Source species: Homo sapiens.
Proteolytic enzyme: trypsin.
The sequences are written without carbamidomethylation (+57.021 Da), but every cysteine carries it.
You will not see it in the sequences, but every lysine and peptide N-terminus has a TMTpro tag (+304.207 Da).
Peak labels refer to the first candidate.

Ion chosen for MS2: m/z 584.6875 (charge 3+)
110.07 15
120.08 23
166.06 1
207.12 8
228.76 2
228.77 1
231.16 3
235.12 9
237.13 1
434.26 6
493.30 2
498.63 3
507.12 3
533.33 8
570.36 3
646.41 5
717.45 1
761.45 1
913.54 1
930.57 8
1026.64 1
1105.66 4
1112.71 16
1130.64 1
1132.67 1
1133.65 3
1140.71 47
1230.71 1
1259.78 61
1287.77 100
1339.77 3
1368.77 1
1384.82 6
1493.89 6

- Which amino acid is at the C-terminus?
  L/I, that is, leucine or isoleucine.

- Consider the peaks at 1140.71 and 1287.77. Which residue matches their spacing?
  Difference 147.06, in line with phenylalanine (F) (residue mass 147.07).

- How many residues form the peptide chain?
  Peptide length = 13 residues.

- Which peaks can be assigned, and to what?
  [(1287.77, "b9"), (1259.78, "a9"), (1140.71, "b8"), (120.08, "F immonium"), (1112.71, "a8"), (110.07, "H immonium"), (235.12, "int(PH)"), (930.57, "b6"), (533.33, "b2"), (207.12, "int(PH-CO)"), (1384.82, "b10"), (434.26, "b1"), (646.41, "b3"), (913.54, "b6-NH3"), (717.45, "b4"), (761.45, "b11++")]

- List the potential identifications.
  EVLAGRPLFPHVL (99%)

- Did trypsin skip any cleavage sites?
  No missed sites.